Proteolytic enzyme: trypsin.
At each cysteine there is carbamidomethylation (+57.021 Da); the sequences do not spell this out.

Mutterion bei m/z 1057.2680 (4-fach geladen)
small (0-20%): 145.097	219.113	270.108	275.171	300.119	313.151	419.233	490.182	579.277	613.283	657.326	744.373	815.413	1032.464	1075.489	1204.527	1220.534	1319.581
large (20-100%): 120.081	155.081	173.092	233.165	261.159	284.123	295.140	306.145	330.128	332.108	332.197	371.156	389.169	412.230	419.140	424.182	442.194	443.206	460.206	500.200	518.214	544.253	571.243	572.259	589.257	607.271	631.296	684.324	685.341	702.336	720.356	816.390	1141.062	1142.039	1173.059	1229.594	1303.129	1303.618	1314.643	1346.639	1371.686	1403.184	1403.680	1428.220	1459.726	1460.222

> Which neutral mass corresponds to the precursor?
A neutral mass of 4225.043 Da follows from (m/z − 1.00728) × 4.

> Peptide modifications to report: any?
Yes, the peptide bears oxidation on M23.

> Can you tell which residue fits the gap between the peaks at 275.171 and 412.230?
Peak-to-peak difference 137.059; matches histidine (H), residue mass 137.059.

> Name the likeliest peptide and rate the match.
#1 ATESAFIASTDDVLISFLPLAHM[+15.9949]FETVVECVMLCHGAK	99%

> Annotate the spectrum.
  120.081 immonium F
  145.097 a2
  155.081 b2-H2O
  173.092 b2
  219.113 internal-AF
  233.165 internal-FI-CO
  261.159 internal-FI
  275.171 y3
  284.123 b3-H2O
  306.145 internal-SAF
  330.128 internal-DDV
  332.108 internal-TDD
  332.197 internal-AFI
  371.156 b4-H2O
  389.169 b4
  412.230 y4
  419.140 internal-STDD
  442.194 b5-H2O
  460.206 b5
  572.259 y5
  579.277 a6
  589.257 b6-H2O
  607.271 b6
  685.341 y6
  702.336 b7-H2O
  720.356 b7
  816.390 y7
  1032.464 y17++
  1075.489 y9
  1173.059 y20++
  1204.527 y10
  1229.594 y21++
  1303.129 y22++
  1314.643 y23-CH4SO++
  1346.639 y23++
  1403.184 y24++
  1403.680 b14-H2O
  1459.726 y25++
  1460.222 y25++ iso1

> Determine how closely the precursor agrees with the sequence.
Theory gives m/z 1057.2634; the error is then +4.4 ppm.

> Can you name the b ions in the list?
b2, b4, b5, b6 and b7.